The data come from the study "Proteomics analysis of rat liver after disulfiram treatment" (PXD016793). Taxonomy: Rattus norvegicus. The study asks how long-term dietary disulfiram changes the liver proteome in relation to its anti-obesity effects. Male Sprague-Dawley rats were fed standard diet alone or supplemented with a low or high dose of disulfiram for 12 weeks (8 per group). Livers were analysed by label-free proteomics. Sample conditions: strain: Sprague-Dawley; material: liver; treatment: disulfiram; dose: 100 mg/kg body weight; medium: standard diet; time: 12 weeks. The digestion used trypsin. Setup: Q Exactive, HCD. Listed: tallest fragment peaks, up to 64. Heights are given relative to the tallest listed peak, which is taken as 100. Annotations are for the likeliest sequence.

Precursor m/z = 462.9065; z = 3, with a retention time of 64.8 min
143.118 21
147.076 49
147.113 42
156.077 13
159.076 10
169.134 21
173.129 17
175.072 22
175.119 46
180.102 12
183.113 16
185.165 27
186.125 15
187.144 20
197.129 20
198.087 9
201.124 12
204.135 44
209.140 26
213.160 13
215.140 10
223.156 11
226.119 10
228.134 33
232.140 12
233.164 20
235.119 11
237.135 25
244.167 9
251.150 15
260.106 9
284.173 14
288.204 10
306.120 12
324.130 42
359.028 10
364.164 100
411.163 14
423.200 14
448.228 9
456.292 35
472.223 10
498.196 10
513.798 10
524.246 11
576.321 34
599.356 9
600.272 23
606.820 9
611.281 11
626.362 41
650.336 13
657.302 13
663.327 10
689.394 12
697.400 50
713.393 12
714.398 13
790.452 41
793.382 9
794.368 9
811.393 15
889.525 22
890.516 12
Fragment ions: {"147.113": "y1", "204.135": "y2", "364.164": "y3", "576.321": "y5", "689.394": "y6", "790.452": "y7", "889.525": "y8", "513.798": "y9 2+", "606.820": "y11 2+", "650.336": "y12 2+", "175.072": "b2", "498.196": "b5", "811.393": "b8", "186.125": "y2-H2O", "793.382": "b8-H2O", "147.076": "a2", "306.120": "GEH-H2O internal", "324.130": "GEH internal", "411.163": "SGEH internal", "423.200": "GEHV internal"}
Sequence: SSGEHVTLLVC[+57.0215]GK
Chance of being right: 0.99
Next best: none
Mods: carbamidomethylation on C11
Molecular formula: C58H99N17O20S
Precursor mass error: +0.3 ppm
Intensity explained: 41%
Bond coverage: 10 of 12
Protein match: Na(+)/H(+) exchange regulatory cofactor NHE-RF3 (Pdzk1, Q9JJ40)
Protein positions: 445-457
Protein's organism: Rattus norvegicus
Observed mass: 1385.698 Da